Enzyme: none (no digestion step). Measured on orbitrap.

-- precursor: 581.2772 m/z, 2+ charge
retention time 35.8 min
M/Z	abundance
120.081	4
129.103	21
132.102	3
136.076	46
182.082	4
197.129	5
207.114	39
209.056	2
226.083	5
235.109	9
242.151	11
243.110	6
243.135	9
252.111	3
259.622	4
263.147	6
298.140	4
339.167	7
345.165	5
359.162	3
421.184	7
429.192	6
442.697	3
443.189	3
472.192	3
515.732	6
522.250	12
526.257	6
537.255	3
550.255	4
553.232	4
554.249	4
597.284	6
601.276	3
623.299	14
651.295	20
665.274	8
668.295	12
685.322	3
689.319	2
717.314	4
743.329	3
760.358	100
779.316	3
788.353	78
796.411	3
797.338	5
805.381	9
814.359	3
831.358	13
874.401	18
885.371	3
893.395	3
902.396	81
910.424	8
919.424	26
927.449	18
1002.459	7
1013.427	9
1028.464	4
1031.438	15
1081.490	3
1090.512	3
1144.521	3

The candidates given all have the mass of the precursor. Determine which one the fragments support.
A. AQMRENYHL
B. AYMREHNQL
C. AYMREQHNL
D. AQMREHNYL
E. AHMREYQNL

Answer: B
b and y ion matches: 4 for A, 10 for B, 8 for C, 3 for D and 4 for E.

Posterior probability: 99%
Peak annotations:
mz,ion
132.102,y1
136.076,immonium Y
207.114,a2
235.109,b2
242.151,y2-H2O
243.110,int NQ
243.135,y2-NH3
252.111,int HN
442.697,b7-H2O++
443.189,b7-NH3++
515.732,b8++
522.250,b4
537.255,int REHN
554.249,int MREH
623.299,a5
651.295,b5
760.358,a6
788.353,b6
796.411,y6
874.401,a7
885.371,b7-NH3
902.396,b7
910.424,y7-NH3
927.449,y7
1013.427,b8-NH3
1090.512,y8